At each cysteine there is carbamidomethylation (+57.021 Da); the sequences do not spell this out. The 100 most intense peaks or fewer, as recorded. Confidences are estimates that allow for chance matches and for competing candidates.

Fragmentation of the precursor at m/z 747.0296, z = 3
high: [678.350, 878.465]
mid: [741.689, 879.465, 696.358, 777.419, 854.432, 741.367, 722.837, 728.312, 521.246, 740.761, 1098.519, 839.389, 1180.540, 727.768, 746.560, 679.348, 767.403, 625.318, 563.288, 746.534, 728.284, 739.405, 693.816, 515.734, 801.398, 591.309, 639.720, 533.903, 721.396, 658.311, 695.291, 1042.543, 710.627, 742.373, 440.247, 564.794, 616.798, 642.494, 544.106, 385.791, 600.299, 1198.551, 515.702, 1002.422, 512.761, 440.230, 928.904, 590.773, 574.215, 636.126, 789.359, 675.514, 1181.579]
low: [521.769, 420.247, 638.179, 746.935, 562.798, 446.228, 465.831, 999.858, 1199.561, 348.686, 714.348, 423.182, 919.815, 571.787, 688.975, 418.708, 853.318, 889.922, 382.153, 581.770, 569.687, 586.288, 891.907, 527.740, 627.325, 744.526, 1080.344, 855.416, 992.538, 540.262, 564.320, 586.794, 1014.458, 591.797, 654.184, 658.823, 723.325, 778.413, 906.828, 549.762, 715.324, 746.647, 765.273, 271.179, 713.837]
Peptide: ERPELAASEGGTYTVDFLQR
Confidence in the match: very high
Runners-up: nothing close
Modifications: none | Formula: C97H151N27O34 | Bond coverage: 10 of 19 | Precursor neutral mass: 2238.067 Da
Peaks accounted for:
  348.686 b6^2+
  418.708 b8-H2O^2+
  423.182 int GTYT
  512.761 y8-NH3^2+
  540.262 b11-H2O^2+
  562.798 y9-H2O^2+
  563.288 y9-NH3^2+
  571.787 y9^2+
  590.773 b12-H2O^2+
  591.309 y10-H2O^2+
  591.797 y10-NH3^2+
  600.299 y10^2+
  625.318 b5
  678.350 y5
  679.348 y5 isotope
  696.358 b6
  722.837 b14-H2O^2+
  723.325 b14-NH3^2+
  739.405 a7
  741.367 p-NH3^3+
  767.403 b7
  777.419 y6
  854.432 b8
  855.416 y16-H2O^2+
  878.465 y7
  879.465 y7 isotope
  1180.540 b12-H2O
  1181.579 y10-H2O
  1198.551 b12
  1199.561 b12 isotope

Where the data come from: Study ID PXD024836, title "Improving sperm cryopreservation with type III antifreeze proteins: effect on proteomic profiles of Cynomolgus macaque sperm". Sample details: organism: Macaca fascicularis; material: sperm. The proteins underwent trypsin digestion. Data acquired on timsTOF Pro.